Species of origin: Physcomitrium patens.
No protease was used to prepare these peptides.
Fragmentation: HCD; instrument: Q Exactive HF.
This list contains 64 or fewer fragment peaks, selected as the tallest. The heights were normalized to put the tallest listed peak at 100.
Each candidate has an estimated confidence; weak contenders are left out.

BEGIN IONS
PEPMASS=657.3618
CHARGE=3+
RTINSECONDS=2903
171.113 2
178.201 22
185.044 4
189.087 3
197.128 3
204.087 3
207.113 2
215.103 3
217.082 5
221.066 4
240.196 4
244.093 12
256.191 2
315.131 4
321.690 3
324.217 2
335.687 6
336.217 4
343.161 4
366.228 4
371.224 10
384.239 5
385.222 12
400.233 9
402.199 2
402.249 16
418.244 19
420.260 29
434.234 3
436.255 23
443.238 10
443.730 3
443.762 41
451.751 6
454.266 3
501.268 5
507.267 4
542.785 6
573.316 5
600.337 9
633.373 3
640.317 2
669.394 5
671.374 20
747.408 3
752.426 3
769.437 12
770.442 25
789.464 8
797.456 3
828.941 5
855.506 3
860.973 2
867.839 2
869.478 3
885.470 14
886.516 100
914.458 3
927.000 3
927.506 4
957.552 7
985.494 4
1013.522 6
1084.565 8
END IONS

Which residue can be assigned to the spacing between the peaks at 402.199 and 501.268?
The gap equals 99.069 and corresponds to valine (V), which has a residue mass of 99.068.

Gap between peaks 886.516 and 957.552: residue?
For a gap of 71.036, the match is alanine (A), with residue mass 71.037.

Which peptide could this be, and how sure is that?
DTGKVVAVDQAPGVRYPVV (99%)

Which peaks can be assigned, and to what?
171.113  internal VA
189.087  a2
197.128  internal PV
215.103  internal VD
217.082  b2
244.093  internal DQ
315.131  internal DQA
343.161  internal VDQ
402.199  b4
434.234  b9-H2O++
443.238  b9++
443.762  y8++
501.268  b5
507.267  b10++
542.785  b11++
573.316  internal PGVRY
600.337  b6
633.373  y5
671.374  b7
747.408  b15++
752.426  b8-H2O
770.442  b8
789.464  y7
828.941  b16++
885.470  b9
886.516  y8
927.000  b18++
927.506  b18++ M+1
957.552  y9
1013.522  b10
1084.565  b11

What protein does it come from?
Uncharacterized protein (LOC112273668, A0A2K1ITG5), residues 150 to 168 (other genes whose proteins hold it: 3).

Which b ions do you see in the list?
b2, b4, b5, b6, b7, b8, b9, b10, b11, b15, b16 and b18.